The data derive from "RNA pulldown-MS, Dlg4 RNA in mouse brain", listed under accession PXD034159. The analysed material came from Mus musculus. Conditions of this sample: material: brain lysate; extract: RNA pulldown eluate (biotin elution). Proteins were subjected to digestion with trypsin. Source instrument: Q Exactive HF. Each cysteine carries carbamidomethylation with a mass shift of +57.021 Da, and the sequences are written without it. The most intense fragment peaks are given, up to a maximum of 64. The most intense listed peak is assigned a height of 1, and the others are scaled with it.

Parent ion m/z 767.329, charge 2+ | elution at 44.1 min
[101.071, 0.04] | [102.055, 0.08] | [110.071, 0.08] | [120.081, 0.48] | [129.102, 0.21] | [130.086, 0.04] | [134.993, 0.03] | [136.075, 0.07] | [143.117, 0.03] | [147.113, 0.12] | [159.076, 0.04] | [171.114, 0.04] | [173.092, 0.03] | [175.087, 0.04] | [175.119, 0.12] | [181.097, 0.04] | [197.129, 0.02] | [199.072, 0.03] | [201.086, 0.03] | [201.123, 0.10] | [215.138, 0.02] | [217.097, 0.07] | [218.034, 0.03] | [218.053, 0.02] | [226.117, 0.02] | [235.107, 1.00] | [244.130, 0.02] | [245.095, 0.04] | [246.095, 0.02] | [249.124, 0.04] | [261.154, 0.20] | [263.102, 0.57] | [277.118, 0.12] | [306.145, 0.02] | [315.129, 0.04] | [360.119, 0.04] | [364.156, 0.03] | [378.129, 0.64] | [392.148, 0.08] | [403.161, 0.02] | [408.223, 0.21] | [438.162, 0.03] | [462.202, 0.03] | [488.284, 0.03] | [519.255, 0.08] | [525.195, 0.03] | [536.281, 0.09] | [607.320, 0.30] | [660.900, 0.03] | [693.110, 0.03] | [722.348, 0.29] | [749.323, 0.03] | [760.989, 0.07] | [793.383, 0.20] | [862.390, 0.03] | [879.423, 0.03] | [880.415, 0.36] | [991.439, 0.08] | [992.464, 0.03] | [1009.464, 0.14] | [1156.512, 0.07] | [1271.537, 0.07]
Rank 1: DFDFESAN[Deamidated]AQFNK
Confidence: confident
Lower-ranked matches: nothing close
Modified residues: deamidation on N8
Molecular formula: C68H92N16O25
Intensity explained: 81%
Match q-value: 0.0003
Protein's organism: Mus musculus
Peak assignments: a_2 = 235.11, b_3 = 378.13, b_2 = 263.10, imm. F = 120.08, y_8 = 880.42, y_5 = 607.32, y_6 = 722.35, y_1-18 = 129.10, y_3 = 408.22, y_2 = 261.15, y_7 = 793.38, y_9 = 1009.46, y_1 = 147.11, int. FE = 277.12, y_4 = 536.28, y_4-17 = 519.26, imm. E = 102.06, int. DFE = 392.15, y_9-18 = 991.44, y_10 = 1156.51, imm. Q = 101.07, int. SA = 159.08, b_3-18 = 360.12, y_1-17 = 130.09, b_2-18 = 245.10, int. N[Deamidated]AQ = 315.13, int. FE-28 = 249.12, b_4 = 525.20, y_2-17 = 244.13